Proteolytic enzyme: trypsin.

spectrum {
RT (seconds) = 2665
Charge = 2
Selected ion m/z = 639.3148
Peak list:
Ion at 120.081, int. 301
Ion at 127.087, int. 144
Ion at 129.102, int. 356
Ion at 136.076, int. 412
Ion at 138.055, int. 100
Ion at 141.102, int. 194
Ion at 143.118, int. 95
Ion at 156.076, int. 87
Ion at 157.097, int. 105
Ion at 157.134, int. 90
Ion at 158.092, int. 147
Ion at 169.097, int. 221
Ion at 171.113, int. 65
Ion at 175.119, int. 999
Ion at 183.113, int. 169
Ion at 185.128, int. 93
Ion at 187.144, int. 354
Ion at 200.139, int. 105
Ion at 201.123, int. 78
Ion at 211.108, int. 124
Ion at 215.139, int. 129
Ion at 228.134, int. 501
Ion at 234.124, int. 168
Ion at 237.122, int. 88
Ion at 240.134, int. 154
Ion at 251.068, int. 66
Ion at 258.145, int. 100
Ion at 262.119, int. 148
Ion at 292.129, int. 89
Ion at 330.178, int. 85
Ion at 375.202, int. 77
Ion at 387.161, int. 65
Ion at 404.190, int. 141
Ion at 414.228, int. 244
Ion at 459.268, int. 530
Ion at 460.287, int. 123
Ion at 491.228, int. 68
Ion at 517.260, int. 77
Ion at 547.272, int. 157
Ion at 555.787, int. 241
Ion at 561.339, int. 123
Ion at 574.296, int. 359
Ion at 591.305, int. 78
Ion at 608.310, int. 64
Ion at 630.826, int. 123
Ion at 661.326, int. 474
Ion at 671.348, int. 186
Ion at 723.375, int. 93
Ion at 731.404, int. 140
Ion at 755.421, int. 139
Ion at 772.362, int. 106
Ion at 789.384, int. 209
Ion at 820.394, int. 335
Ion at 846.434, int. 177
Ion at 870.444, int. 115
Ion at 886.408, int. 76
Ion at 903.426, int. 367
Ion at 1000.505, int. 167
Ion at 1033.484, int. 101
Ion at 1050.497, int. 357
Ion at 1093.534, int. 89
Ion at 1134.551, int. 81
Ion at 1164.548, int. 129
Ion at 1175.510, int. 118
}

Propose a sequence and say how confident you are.
  INFNQSGINDR, probability 0.99

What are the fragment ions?
120.081 F immonium; 158.092 y1-NH3; 175.119 y1; 200.139 a2; 211.108 b2-NH3; 228.134 b2; 240.134 int SGI-H2O; 258.145 int SGI; 375.202 b3; 387.161 y3-NH3; 404.190 y3; 574.296 y5; 661.326 y6; 772.362 y7-NH3; 789.384 y7; 886.408 y8-NH3; 903.426 y8; 1050.497 y9; 1164.548 y10